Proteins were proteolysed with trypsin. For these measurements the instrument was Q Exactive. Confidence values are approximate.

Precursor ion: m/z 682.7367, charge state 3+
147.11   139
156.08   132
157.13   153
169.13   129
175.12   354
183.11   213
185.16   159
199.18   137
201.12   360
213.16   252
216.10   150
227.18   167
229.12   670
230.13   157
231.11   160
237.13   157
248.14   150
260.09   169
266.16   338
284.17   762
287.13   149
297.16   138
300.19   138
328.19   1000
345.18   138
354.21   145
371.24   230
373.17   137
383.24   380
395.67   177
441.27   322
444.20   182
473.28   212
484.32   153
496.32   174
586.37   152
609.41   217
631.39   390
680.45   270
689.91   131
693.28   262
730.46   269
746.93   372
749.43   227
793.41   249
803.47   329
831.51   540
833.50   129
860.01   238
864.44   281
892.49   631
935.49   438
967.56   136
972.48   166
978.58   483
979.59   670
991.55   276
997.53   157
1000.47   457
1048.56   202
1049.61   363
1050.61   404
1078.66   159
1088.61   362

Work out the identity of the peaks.
* 147.11 = y1
* 284.17 = y2
* 383.24 = y3
* 496.32 = y4
* 609.41 = y5
* 680.45 = y6
* 979.59 = y9
* 1078.66 = y10
* 689.91 = y13²⁺
* 746.93 = y14²⁺
* 803.47 = y15²⁺
* 860.01 = y16²⁺
* 229.12 = b2
* 328.19 = b3
* 441.27 = b4
* 266.16 = y2-H2O
* 201.12 = a2
* 300.19 = a3

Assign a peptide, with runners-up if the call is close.
LDVLINGDKVDALALIVHK, probability 0.99